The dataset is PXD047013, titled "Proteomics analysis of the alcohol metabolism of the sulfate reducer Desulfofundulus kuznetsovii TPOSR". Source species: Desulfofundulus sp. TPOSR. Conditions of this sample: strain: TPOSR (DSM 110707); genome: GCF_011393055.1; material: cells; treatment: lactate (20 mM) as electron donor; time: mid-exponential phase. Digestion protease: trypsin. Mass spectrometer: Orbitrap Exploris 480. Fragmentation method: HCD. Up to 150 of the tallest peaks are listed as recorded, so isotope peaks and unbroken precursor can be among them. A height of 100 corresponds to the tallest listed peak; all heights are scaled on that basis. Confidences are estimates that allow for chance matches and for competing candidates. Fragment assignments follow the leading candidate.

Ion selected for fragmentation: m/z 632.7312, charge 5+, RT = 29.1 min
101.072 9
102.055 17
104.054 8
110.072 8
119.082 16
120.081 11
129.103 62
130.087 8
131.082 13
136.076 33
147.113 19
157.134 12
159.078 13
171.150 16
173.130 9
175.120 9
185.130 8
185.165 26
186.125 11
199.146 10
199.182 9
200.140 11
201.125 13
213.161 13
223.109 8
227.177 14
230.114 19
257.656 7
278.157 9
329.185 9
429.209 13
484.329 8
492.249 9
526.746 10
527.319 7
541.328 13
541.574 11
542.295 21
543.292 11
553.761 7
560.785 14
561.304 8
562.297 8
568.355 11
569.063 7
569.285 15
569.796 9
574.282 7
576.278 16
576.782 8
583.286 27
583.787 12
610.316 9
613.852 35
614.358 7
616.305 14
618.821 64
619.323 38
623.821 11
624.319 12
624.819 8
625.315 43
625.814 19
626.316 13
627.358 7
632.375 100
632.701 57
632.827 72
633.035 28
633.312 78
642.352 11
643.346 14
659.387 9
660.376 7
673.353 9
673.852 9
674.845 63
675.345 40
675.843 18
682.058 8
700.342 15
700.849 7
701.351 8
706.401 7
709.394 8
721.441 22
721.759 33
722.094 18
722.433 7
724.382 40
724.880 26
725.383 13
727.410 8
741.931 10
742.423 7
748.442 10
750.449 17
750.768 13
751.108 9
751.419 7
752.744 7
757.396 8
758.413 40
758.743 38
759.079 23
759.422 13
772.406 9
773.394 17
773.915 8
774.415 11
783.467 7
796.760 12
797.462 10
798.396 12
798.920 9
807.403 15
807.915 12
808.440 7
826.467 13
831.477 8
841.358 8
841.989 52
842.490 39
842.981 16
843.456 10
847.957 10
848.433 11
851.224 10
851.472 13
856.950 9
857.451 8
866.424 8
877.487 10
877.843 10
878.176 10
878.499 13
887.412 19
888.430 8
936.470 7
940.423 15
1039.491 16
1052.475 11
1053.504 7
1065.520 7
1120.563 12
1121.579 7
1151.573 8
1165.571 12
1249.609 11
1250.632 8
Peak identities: y1 = 147.113 | y2 = 278.157 | y6 = 748.442 | y7 = 877.487 | y9 = 1120.563 | y9^2+ = 560.785 | y10 = 1249.609 | y10^2+ = 625.315 | y11^2+ = 674.845 | y12^2+ = 724.382 | y13^2+ = 773.915 | y20^3+ = 758.413 | y21^3+ = 796.760 | b2 = 186.125 | b5 = 429.209 | b6 = 542.295 | b7 = 643.346 | b9 = 887.412 | b14^2+ = 700.342 | b16^2+ = 807.403 | b17^2+ = 856.950 | y1-18 = 129.103 | y1-17 = 130.087 | y10-18^2+ = 616.305 | y22-17^2+ = 1250.632 | b3-18^2+ = 120.081 | b16-18^2+ = 798.396 | b17-17^2+ = 848.433 | Q immonium = 101.072 | E immonium = 102.055 | M immonium = 104.054 | y10^2+ iso1 = 625.814 | y10^2+ iso2 = 626.316 | y11^2+ iso1 = 675.345 | y11^2+ iso2 = 675.843 | b14^2+ iso1 = 700.849 | b14^2+ iso2 = 701.351 | y12^2+ iso1 = 724.880 | y12^2+ iso2 = 725.383 | y20^3+ iso1 = 758.743 | y20^3+ iso2 = 759.079 | y13^2+ iso1 = 774.415 | b17^2+ iso1 = 857.451
Candidate sequences:
#1 GKAGDITEDPATKDLTVVVEDQETQKLMK, firm, 99%
Modified residues: none
Formula: C134H227N35O50S
Monoisotopic mass: 3158.6017 Da
Mass error: +5.7 ppm
Bond coverage: 16 of 28
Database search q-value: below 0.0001
Source protein: Quinone-modifying oxidoreductase subunit QmoA (SAMN02745219_03059, A0A1M6L541)
Measured neutral mass: 3158.620 Da
Stretches of unproven order: G1-K2, A3-D5, P10-D14, L15-T16, D21-Q22, T24-L27